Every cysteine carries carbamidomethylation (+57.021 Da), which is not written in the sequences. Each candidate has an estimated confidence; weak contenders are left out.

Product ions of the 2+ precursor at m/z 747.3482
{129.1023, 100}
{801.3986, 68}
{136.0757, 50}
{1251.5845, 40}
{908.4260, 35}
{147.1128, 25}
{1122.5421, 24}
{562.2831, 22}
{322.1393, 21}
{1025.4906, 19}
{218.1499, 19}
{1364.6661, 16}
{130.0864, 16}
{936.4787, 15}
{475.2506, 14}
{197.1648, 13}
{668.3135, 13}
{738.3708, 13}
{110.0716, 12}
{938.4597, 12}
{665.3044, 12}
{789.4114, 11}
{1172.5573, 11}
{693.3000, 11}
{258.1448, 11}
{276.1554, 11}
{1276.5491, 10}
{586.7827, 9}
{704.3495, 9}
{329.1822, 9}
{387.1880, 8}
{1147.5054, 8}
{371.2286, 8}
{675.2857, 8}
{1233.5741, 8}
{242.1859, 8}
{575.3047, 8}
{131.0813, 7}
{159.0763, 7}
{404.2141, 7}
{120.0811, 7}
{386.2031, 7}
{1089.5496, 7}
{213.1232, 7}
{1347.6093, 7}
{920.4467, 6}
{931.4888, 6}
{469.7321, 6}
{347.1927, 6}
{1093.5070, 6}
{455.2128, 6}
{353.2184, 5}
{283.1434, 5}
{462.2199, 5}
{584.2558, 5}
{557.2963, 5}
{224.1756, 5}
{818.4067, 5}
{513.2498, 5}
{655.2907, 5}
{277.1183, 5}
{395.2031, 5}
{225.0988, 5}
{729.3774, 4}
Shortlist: {"SAYFSHPELDEAK": "99%"}
Mass error: -1.1 ppm; Explained intensity: 61%; Backbone bonds with an ion: 11 of 12; Protein match: Thioredoxin family protein (PBR_1467, D8DTI3); Taxon: Segatella baroniae; Precursor neutral mass: 1492.682 Da; Order not shown by the fragments: S1-A2
Labelled peaks: 110.0716 -> immonium H, 120.0811 -> immonium F, 129.1023 -> y(1)-18, 130.0864 -> y(1)-17, 131.0813 -> a(2), 136.0757 -> immonium Y, 147.1128 -> y(1), 159.0763 -> b(2), 218.1499 -> y(2), 225.0988 -> SH internal, 322.1393 -> b(3), 329.1822 -> y(3)-18, 347.1927 -> y(3), 455.2128 -> PELD internal, 462.2199 -> y(4), 469.7321 -> y(8)^2, 513.2498 -> y(9)^2, 557.2963 -> y(5)-18, 575.3047 -> y(5), 584.2558 -> PELDE internal, 586.7827 -> y(10)^2, 655.2907 -> PELDEA internal, 665.3044 -> a(6), 668.3135 -> y(11)^2, 675.2857 -> b(6)-18, 693.3000 -> b(6), 704.3495 -> y(6), 801.3986 -> y(7), 920.4467 -> y(8)-18, 938.4597 -> y(8), 1025.4906 -> y(9), 1147.5054 -> b(10), 1172.5573 -> y(10), 1276.5491 -> b(11)

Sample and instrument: The sample derives from Segatella baroniae B14. Protease used: trypsin. Acquisition: HCD on Q Exactive HF.